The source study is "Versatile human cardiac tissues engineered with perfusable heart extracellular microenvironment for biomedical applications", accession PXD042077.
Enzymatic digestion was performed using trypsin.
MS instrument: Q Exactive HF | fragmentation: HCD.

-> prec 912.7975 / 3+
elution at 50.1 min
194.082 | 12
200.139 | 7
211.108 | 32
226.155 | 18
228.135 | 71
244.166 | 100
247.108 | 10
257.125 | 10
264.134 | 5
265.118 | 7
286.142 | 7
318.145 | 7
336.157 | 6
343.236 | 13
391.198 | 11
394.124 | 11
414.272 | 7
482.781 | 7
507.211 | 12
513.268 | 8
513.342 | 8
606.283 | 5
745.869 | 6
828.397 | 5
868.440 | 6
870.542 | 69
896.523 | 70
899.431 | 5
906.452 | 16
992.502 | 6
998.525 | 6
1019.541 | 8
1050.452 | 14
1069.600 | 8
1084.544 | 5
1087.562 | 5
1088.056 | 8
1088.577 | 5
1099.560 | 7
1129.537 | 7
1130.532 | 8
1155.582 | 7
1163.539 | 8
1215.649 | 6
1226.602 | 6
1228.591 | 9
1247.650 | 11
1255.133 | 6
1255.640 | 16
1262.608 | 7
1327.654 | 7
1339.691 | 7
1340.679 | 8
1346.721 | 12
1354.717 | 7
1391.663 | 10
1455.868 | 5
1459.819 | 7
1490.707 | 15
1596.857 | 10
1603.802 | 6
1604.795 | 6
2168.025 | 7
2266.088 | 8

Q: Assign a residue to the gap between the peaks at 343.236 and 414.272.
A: Measured gap 71.036 versus residue mass 71.037: a match to alanine (A).

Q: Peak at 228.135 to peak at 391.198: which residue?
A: The distance between the peaks is 163.063, which fits the residue mass of tyrosine (Y), 163.063.

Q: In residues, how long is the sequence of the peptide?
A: Length: 24 residues.

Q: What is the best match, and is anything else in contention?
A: VQYTAYEEGVHLVEVLYDDVAVPK - 0.99

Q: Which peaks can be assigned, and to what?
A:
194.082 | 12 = ?
200.139 | 7 = a2
211.108 | 32 = b2-NH3
226.155 | 18 = y2-H2O
228.135 | 71 = b2
244.166 | 100 = y2
247.108 | 10 = ?
257.125 | 10 = ?
264.134 | 5 = ?
265.118 | 7 = ?
286.142 | 7 = int EGV
318.145 | 7 = int YTA-H2O
336.157 | 6 = int YTA
343.236 | 13 = y3
391.198 | 11 = b3
394.124 | 11 = int YDD
414.272 | 7 = y4
482.781 | 7 = ?
507.211 | 12 = int LYDD
513.268 | 8 = ?
513.342 | 8 = y5
606.283 | 5 = ?
745.869 | 6 = ?
828.397 | 5 = ?
868.440 | 6 = ?
870.542 | 69 = ?
896.523 | 70 = ?
899.431 | 5 = ?
906.452 | 16 = y8
992.502 | 6 = ?
998.525 | 6 = ?
1019.541 | 8 = y9
1050.452 | 14 = ?
1069.600 | 8 = ?
1084.544 | 5 = ?
1087.562 | 5 = y19 2+
1088.056 | 8 = y19 2+ M+1
1088.577 | 5 = ?
1099.560 | 7 = ?
1129.537 | 7 = ?
1130.532 | 8 = ?
1155.582 | 7 = ?
1163.539 | 8 = ?
1215.649 | 6 = ?
1226.602 | 6 = ?
1228.591 | 9 = ?
1247.650 | 11 = y11
1255.133 | 6 = y22 2+
1255.640 | 16 = y22 2+ M+1
1262.608 | 7 = ?
1327.654 | 7 = ?
1339.691 | 7 = ?
1340.679 | 8 = ?
1346.721 | 12 = y12
1354.717 | 7 = ?
1391.663 | 10 = ?
1455.868 | 5 = ?
1459.819 | 7 = y13
1490.707 | 15 = ?
1596.857 | 10 = y14
1603.802 | 6 = ?
1604.795 | 6 = ?
2168.025 | 7 = ?
2266.088 | 8 = ?

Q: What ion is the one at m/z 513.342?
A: The ion at m/z 513.342 is y5, corresponding to the last 5 residues (VAVPK), charge 1+.